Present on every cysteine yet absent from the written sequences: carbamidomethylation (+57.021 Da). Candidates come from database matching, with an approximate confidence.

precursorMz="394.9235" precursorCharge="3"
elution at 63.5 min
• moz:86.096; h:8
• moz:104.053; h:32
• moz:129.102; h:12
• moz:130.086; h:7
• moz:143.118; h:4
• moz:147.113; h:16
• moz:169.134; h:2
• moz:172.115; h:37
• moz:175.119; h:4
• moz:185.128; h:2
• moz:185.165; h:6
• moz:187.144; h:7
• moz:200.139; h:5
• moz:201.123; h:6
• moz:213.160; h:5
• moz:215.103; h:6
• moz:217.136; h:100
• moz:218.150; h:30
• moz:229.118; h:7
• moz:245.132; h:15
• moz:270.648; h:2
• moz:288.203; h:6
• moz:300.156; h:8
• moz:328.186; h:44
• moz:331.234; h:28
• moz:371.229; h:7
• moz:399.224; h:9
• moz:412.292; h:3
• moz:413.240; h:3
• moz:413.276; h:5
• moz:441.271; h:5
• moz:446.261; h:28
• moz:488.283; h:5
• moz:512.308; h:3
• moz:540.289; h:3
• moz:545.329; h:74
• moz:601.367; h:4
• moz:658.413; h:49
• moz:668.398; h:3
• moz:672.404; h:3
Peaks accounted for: 175.119: y1 +R, 488.283: y3 +K[+56.0262]E, 601.367: y4 +L, 672.404: y5 +A, 200.139: b2 +KA, 412.292: b4 +VL, 86.096: L/I immonium
Best hit: KAVLVALK[+56.0262]ER (0.40)
Precursor neutral mass: 1181.749 Da

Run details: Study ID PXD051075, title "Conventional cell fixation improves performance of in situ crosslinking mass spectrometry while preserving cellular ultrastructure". The study covers Escherichia coli and Homo sapiens. The protease here was trypsin. Setup: Orbitrap Eclipse, HCD.